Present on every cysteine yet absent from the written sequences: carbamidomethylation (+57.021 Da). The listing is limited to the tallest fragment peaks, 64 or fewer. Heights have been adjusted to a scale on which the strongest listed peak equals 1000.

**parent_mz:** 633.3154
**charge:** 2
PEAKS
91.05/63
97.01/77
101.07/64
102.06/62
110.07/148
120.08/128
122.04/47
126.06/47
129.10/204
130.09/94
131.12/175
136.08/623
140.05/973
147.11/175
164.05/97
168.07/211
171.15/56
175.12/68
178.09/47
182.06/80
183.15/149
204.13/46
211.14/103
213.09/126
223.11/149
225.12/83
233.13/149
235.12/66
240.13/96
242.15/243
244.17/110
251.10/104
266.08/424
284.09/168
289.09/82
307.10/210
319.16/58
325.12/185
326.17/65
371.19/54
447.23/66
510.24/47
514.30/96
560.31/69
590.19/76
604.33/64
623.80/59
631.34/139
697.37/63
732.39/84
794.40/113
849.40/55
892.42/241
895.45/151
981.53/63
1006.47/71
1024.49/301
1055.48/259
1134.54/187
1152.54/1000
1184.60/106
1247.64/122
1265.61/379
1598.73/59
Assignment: LPYCQSQLEK (confidence 99%)
Calculated monoisotopic mass: 1264.6122 Da
Precursor error: +3.2 ppm
Matched intensity: 36%
Bond coverage: 6 of 9
Source protein: Golgi apparatus protein 1 (NEMVEDRAFT_v1g81294, A7RHA9)
Observed mass: 1264.616 Da
Fragment ions: imm Q (101.07); imm E (102.06); y1-H2O (129.10); y1-NH3 (130.09); imm Y (136.08); y1 (147.11); a2 (183.15); b2 (211.14); int(QLE) (371.19); y5 (604.33); y6 (732.39); y7 (892.42); y8 (1055.48); y9 (1152.54); precursor (1265.61)

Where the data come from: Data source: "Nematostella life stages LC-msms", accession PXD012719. Biological source: Nematostella vectensis. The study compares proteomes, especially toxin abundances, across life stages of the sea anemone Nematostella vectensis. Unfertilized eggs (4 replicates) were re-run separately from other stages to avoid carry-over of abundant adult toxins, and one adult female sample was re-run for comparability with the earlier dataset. Enzyme: trypsin. Instrument = Q Exactive. Processing: isotope clusters collapsed and converted to charge 1; other peaks left as measured.